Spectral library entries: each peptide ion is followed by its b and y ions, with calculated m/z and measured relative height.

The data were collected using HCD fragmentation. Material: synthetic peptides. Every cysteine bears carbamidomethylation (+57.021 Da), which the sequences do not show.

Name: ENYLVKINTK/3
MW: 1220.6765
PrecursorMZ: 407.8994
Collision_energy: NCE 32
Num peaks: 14
147.113 445 y1
244.093 136 b2
248.160 292 y2
302.195 380 y5^2
351.729 550 y6^2
362.203 447 y3
407.156 20 b3
408.271 333 y7^2
475.287 999 y4
489.803 170 y8^2
546.824 30 y9^2
603.382 884 y5
702.451 519 y6
815.535 93 y7

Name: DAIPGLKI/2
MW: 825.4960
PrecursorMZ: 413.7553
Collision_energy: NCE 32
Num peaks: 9
132.102 45 y1
187.071 333 b2
260.197 336 y2
264.181 172 y5^2
300.155 53 b3
373.281 54 y3
430.302 110 y4
527.355 999 y5
640.439 59 y6

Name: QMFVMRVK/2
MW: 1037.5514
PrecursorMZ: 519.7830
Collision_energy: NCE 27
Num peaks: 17
147.113 123 y1
246.181 38 y2
260.106 245 b2
316.699 71 y5^2
390.233 211 y6^2
397.196 16 b6^2
402.282 143 y3
407.175 106 b3
446.730 221 b7^2
455.754 85 y7^2
506.243 17 b4
533.323 610 y4
632.391 458 y5
779.460 999 y6
793.385 20 b6
892.453 43 b7
910.500 116 y7

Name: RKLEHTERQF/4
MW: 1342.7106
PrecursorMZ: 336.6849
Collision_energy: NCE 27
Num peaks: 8
166.086 248 y1
222.134 176 b5^3
332.698 999 b5^2
350.865 452 b8^3
393.551 433 b9^3
450.246 198 y3
527.330 214 b4
579.289 201 y4

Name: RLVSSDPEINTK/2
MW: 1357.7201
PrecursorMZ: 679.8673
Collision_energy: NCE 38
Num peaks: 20
147.113 98 y1
248.160 150 y2
270.192 10 b2
329.680 5 b6^2
362.203 114 y3
369.261 18 b3
378.206 28 b7^2
442.727 10 b8^2
456.293 10 b4
475.287 42 y4
543.325 30 b5
604.330 8 y5
658.352 999 b6
701.383 74 y6
755.405 36 b7
884.447 493 b8
990.474 5 y9
997.531 63 b9
1111.574 61 b10
1212.622 5 b11

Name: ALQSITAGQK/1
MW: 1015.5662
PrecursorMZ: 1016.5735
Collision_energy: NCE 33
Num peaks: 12
147.113 151 y1
185.128 143 b2
313.187 381 b3
332.193 405 y3
400.219 359 b4
403.230 621 y4
504.278 999 y5
513.303 129 b5
614.351 209 b6
617.362 204 y6
704.394 307 y7
832.452 142 y8

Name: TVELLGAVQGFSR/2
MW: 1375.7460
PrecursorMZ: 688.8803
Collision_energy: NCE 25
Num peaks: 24
175.119 16 y1
201.123 172 b2
262.151 42 y2
330.166 262 b3
409.219 18 y3
443.250 280 b4
466.241 131 y4
467.759 32 y9^2
524.301 23 y10^2
556.334 90 b5
588.822 45 y11^2
594.299 157 y5
613.356 20 b6
684.393 51 b7
693.368 185 y6
764.405 140 y7
783.461 33 b8
821.426 999 y8
911.520 10 b9
934.510 370 y9
968.541 5 b10
1047.595 149 y10
1115.609 4 b11
1176.637 203 y11

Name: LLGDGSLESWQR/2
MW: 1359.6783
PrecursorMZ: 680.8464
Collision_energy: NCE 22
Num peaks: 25
175.119 104 y1
227.175 597 b2
284.197 103 b3
303.178 92 y2
399.224 219 b4
456.245 58 b5
481.738 13 y8^2
489.257 105 y3
539.252 12 y9^2
543.277 78 b6
567.762 510 y10^2
576.289 350 y4
624.304 344 y11^2
656.361 89 b7
705.331 363 y5
785.404 94 b8
818.416 227 y6
872.436 21 b9
905.448 107 y7
962.469 280 y8
1058.515 20 b10
1077.496 123 y9
1134.517 999 y10
1186.574 26 b11
1247.601 33 y11

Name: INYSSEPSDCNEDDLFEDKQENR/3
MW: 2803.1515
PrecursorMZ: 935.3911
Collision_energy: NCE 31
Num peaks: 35
175.119 78 y1
228.134 735 b2
289.162 193 y2
391.198 163 b3
418.204 140 y3
459.717 11 y7^2
478.230 40 b4
533.252 18 y8^2
546.263 193 y4
589.794 42 y9^2
647.307 22 y10^2
674.358 369 y5
694.304 16 b6
704.821 16 y11^2
769.342 18 y12^2
789.385 239 y6
826.363 35 y13^2
906.379 177 y14^2
918.428 260 y7
963.892 94 y15^2
1007.408 105 y16^2
1055.935 999 y17^2
1065.496 260 y8
1120.456 40 y18^2
1163.972 113 y19^2
1178.580 209 y9
1207.488 130 y20^2
1289.020 61 y21^2
1293.607 158 y10
1346.041 19 y22^2
1408.634 126 y11
1537.677 45 y12
1651.719 51 y13
1811.750 25 y14
1926.777 12 y15

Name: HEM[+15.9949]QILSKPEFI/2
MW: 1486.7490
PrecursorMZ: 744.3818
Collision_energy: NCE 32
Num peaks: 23
132.102 57 y1
267.109 851 b2
279.170 480 y2
408.213 38 y3
414.144 125 b3
492.253 10 b8^2
505.266 999 y4
540.779 96 b9^2
542.203 364 b4
605.300 106 b10^2
633.361 224 y5
655.287 621 b5
678.834 70 b11^2
720.393 213 y6
768.371 544 b6
833.477 184 y7
855.403 243 b7
946.561 75 y8
983.498 246 b8
1074.619 42 y9
1209.593 20 b10
1221.655 83 y10
1350.697 41 y11

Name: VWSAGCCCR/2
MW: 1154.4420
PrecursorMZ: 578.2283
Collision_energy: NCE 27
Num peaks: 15
175.119 12 y1
286.155 248 b2
335.150 13 y2
356.620 17 y5^2
373.187 39 b3
392.138 11 y6^2
435.654 24 y7^2
444.224 4 b4
495.180 30 y3
528.694 92 y8^2
655.211 39 y4
712.232 212 y5
783.269 193 y6
870.302 999 y7
1056.381 45 y8

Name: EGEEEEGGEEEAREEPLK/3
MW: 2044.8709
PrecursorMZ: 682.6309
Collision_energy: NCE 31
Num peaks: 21
147.113 117 y1
187.071 139 b2
260.197 19 y2
316.114 100 b3
357.250 192 y3
421.740 28 y7^2
445.157 32 b4
550.783 91 y9^2
574.199 19 b5
615.304 66 y10^2
643.815 212 y11^2
672.326 999 y12^2
736.847 744 y13^2
801.368 520 y14^2
842.473 27 y7
865.889 285 y15^2
930.411 49 y16^2
958.921 68 y17^2
971.516 14 y8
1100.558 18 y9
1343.644 13 y12

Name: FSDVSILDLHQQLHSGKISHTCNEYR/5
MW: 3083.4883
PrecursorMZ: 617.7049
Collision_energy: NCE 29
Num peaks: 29
175.119 153 y1
235.108 646 b2
338.182 273 y2
350.135 434 b3
371.153 152 y5^2
421.677 68 y6^2
490.206 36 y7^2
530.248 44 y13^3
564.290 154 b10^2
581.268 102 y4
593.300 63 b16^3
653.315 123 y16^3
654.312 68 y10^2
682.822 135 y11^2
699.001 394 y17^3
726.338 255 y12^2
736.696 348 y18^3
775.038 580 y19^3
794.868 189 y13^2
812.733 999 y20^3
842.346 118 y6
850.427 284 y21^3
851.410 129 y14^2
873.431 99 b23^3
879.438 899 y22^3
912.461 94 y23^3
979.469 112 y16^2
1047.998 86 y17^2
1066.437 91 y8